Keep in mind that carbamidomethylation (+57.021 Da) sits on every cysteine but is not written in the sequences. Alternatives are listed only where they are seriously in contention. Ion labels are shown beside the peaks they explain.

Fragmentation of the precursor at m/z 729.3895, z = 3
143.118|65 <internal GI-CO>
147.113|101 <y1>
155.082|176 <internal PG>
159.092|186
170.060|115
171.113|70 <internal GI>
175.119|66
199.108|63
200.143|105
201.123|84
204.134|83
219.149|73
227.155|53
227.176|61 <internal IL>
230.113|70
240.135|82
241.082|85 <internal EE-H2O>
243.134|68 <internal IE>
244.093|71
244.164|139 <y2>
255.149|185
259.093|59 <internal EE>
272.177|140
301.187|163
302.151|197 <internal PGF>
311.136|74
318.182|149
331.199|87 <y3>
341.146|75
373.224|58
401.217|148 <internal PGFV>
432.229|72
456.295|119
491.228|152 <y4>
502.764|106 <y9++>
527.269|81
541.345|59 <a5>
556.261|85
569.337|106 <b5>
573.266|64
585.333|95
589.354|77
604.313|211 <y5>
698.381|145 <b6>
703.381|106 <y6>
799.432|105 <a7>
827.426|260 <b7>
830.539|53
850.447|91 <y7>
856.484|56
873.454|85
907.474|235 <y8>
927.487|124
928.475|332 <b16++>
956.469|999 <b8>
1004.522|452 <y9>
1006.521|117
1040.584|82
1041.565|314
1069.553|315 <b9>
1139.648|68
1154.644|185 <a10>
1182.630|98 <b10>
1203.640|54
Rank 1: LRGIEEEEILPGFVLCSPK
Confidence: almost certain, 99%
Elemental formula: C98H160N24O30S
Error: +0.6 ppm
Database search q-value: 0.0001
Protein's organism: Madurella mycetomatis
Observed mass: 2185.147 Da

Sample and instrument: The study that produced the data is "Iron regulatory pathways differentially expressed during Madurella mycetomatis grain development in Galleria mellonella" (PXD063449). In terms of species, the sample is from Madurella mycetomatis. Conditions of this sample: strain: MM55; material: mycelia; treatment: iron limitation; time: 7 days; medium: iron-deplete yeast nitrogen base with glucose and glutamine, pH 6.5; extract: SDS lysate, FASP tryptic digest. The protease here was trypsin. Tandem mass spectra were obtained on Q Exactive by means of HCD fragmentation.